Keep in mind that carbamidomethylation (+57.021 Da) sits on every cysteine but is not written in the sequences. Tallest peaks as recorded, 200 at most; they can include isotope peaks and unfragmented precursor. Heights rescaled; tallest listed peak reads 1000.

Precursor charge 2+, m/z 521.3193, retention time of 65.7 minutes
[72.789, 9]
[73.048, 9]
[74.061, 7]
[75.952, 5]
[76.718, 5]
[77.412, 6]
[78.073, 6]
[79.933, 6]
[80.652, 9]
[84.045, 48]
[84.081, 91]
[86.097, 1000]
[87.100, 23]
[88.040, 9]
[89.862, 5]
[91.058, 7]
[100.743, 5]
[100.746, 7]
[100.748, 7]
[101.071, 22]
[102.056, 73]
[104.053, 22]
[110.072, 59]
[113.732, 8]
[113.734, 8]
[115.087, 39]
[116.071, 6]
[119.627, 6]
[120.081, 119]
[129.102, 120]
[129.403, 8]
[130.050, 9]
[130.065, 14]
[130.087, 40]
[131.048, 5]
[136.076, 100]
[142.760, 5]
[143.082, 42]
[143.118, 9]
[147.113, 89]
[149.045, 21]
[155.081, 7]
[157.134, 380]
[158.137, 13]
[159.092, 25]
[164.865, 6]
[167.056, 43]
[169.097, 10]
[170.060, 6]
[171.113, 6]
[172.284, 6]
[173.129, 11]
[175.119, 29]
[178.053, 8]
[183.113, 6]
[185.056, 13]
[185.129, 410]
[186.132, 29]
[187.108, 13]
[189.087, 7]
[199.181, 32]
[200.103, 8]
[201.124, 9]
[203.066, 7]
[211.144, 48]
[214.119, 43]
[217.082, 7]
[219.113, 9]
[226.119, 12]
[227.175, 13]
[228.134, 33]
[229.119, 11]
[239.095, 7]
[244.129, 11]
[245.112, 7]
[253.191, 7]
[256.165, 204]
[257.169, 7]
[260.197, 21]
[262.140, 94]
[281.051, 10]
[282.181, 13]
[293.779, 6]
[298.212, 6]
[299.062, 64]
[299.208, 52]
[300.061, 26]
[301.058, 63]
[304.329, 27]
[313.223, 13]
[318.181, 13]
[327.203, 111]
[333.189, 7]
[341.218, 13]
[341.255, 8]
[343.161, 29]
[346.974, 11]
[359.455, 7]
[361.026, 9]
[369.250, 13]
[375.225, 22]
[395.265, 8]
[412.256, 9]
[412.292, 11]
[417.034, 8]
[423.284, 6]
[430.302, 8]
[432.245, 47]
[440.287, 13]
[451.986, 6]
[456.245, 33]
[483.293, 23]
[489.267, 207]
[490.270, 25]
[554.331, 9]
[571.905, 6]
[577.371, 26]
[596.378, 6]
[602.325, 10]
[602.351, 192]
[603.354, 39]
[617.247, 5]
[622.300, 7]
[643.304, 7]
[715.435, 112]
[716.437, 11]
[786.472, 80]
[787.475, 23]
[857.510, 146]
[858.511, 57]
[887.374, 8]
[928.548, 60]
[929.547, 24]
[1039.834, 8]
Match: LAAAILGGIDK, 0.99
Modified residues: none; Molecular formula: C47H84N12O14; Monoisotopic mass: 1040.6230 Da; Explained intensity: 74%; Observed mass: 1040.624 Da; Residues the ladder does not order: none
What each peak is: 147.113 (y1) | 262.140 (y2) | 375.225 (y3) | 432.245 (y4) | 489.267 (y5) | 602.351 (y6) | 715.435 (y7) | 786.472 (y8) | 857.510 (y9) | 928.548 (y10) | 185.129 (b2) | 256.165 (b3) | 327.203 (b4) | 440.287 (b5) | 129.102 (y1-H2O) | 130.087 (y1-NH3) | 244.129 (y2-H2O) | 245.112 (y2-NH3) | 157.134 (a2) | 299.208 (a4) | 412.292 (a5) | 115.087 (AA-CO internal) | 143.082 (AA internal) | 143.118 (LG-CO internal) | 171.113 (LG internal) | 199.181 (IL-CO internal) | 201.124 (ID-CO internal) | 214.119 (AAA internal) | 227.175 (IL internal) | 228.134 (LGG internal) | 229.119 (ID internal) | 298.212 (AIL internal) | 341.218 (ILGG internal) | 343.161 (GGID internal) | 369.250 (AAIL internal) | 84.081 (imm K-NH3) | 86.097 (imm L/I) | 88.040 (imm D) | 87.100 (imm L/I 13C) | 158.137 (a2 13C) | 186.132 (b2 13C) | 257.169 (b3 13C) | 490.270 (y5 13C) | 603.354 (y6 13C) | 716.437 (y7 13C) | 787.475 (y8 13C) | 858.511 (y9 13C) | 929.547 (y10 13C)

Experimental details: The protease here was trypsin. Measured on Q Exactive.